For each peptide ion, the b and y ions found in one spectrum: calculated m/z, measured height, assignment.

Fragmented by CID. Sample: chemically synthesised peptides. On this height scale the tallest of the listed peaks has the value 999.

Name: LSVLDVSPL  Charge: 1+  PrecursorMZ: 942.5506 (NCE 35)
```text
300.19 (20) (b3)
316.19 (30) (y3)
413.28 (10) (b4)
415.26 (80) (y4)
528.30 (140) (b5)
530.28 (30) (y5)
627.37 (450) (b6)
643.37 (100) (y6)
714.40 (999) (b7)
742.43 (30) (y7)
811.46 (100) (b8)
829.47 (30) (y8)
```

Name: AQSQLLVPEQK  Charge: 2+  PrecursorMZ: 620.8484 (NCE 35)
```text
200.10 (20) (b2)
275.17 (20) (y2)
501.27 (999) (y4)
521.30 (20) (y9++)
528.28 (50) (b5)
600.34 (160) (y5)
641.36 (80) (b6)
713.42 (120) (y6)
740.43 (549) (b7)
826.50 (50) (y7)
954.56 (30) (y8)
966.53 (10) (b9)
1041.59 (100) (y9)
1094.58 (20) (b10)
```

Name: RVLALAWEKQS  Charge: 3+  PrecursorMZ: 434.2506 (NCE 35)
```text
128.59 (10) (b2++)
185.13 (20) (b3++)
234.11 (30) (y2)
277.19 (70) (b5++)
312.71 (480) (b6++)
339.17 (440) (y5++)
362.20 (150) (y3)
369.26 (60) (b3)
374.68 (270) (y6++)
405.75 (999) (b7++)
440.30 (120) (b4)
470.27 (120) (b8++)
491.25 (260) (y4)
534.32 (150) (b9++)
553.38 (579) (b5)
572.82 (90) (y10++)
598.35 (979) (b10++)
624.42 (589) (b6)
677.33 (340) (y5)
748.36 (50) (y6)
810.50 (20) (b7)
939.54 (20) (b8)
1067.64 (40) (b9)
```

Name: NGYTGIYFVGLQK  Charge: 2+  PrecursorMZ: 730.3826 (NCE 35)
```text
275.17 (50) (y2)
335.14 (340) (b3)
388.26 (90) (y3)
427.74 (10) (y7++)
436.18 (140) (b4)
445.28 (509) (y4)
493.20 (40) (b5)
544.35 (210) (y5)
563.32 (10) (y10++)
606.29 (210) (b6)
644.85 (170) (y11++)
673.36 (240) (y12++)
691.41 (360) (y6)
769.35 (70) (b7)
854.48 (999) (y7)
916.42 (70) (b8)
967.56 (150) (y8)
1015.49 (260) (b9)
1024.58 (589) (y9)
1072.51 (100) (b10)
1125.63 (979) (y10)
1185.59 (70) (b11)
1288.69 (30) (y11)
1313.65 (80) (b12)
```

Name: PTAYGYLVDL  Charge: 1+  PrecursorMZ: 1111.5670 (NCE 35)
```text
433.21 (100) (b4)
490.23 (30) (b5)
622.34 (50) (y5)
653.29 (280) (b6)
679.37 (40) (y6)
766.38 (589) (b7)
842.43 (130) (y7)
865.45 (929) (b8)
913.47 (50) (y8)
980.47 (999) (b9)
```

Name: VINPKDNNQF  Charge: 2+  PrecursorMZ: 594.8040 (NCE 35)
```text
213.16 (260) (b2)
276.68 (40) (b5++)
294.14 (40) (y2)
327.20 (430) (b3)
408.19 (20) (y3)
431.71 (10) (y7++)
448.24 (50) (b8++)
488.73 (440) (y8++)
512.26 (999) (b9++)
522.23 (40) (y4)
545.27 (60) (y9++)
552.35 (10) (b5)
667.38 (50) (b6)
765.35 (20) (y6)
781.42 (30) (b7)
862.41 (699) (y7)
895.46 (120) (b8)
976.45 (619) (y8)
1023.52 (50) (b9)
```

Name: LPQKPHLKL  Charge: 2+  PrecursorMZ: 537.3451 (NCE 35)
```text
211.14 (20) (b2)
260.20 (70) (y2)
339.20 (20) (b3)
351.21 (30) (b6++)
373.28 (40) (y3)
407.75 (40) (b7++)
432.28 (20) (y7++)
467.30 (50) (b4)
471.80 (390) (b8++)
480.80 (999) (y8++)
510.34 (30) (y4)
607.39 (160) (y5)
701.41 (80) (b6)
735.49 (90) (y6)
814.49 (140) (b7)
863.55 (80) (y7)
960.60 (20) (y8)
```

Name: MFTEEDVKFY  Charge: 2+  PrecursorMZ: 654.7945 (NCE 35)
```text
279.12 (211) (b2)
329.15 (689) (y2)
380.16 (113) (b3)
457.24 (605) (y3)
490.72 (197) (b8++)
509.21 (70) (b4)
515.74 (127) (y8++)
556.31 (549) (y4)
564.26 (999) (b9++)
589.27 (42) (y9++)
638.25 (113) (b5)
671.34 (155) (y5)
753.28 (211) (b6)
800.38 (225) (y6)
852.34 (633) (b7)
929.43 (211) (y7)
980.44 (605) (b8)
1030.47 (746) (y8)
1127.51 (943) (b9)
1177.54 (70) (y9)
```

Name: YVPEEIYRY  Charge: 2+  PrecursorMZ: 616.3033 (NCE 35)
```text
263.14 (70) (b2)
485.24 (999) (y7++)
501.25 (20) (y3)
525.77 (70) (b8++)
731.36 (10) (b6)
743.37 (10) (y5)
969.47 (250) (y7)
1050.53 (20) (b8)
```